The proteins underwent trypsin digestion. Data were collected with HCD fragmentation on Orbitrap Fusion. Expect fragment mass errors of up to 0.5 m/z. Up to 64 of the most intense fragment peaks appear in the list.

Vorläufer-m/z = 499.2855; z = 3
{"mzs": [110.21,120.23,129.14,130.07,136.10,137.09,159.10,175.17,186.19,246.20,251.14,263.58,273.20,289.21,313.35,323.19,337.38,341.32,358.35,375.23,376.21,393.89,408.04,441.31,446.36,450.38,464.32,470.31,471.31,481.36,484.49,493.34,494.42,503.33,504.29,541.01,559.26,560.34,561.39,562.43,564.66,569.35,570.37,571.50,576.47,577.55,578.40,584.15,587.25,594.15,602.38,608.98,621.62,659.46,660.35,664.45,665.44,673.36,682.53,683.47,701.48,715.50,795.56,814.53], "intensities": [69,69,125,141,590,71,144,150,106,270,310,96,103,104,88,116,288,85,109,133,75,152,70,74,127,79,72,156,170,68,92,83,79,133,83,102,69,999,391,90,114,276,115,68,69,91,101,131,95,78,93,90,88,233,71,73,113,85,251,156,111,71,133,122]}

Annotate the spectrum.
341.32 y3; 470.31 y4; 569.35 y5; 682.53 y6; 795.56 y7; 471.31 b4; 602.38 b5; 701.48 b6; 814.53 b7; 408.04 b7^2; 464.32 b8^2; 664.45 y6-H2O; 665.44 y6-NH3; 129.14 a1 or y1-H2O; 110.21 H immonium; 570.37 y5+i

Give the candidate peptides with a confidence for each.
1. RKGEMVLIVEGHK | 99%

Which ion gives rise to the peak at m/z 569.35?
Identity of m/z 569.35: y5 - the last 5 residues (VEGHK), charge 1+.

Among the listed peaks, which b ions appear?
b4, b5, b6, b7 and b8.

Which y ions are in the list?
y3, y4, y5, y6 and y7.

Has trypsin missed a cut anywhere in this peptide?
Cleavage did not occur after R1 and K2; the total is 2.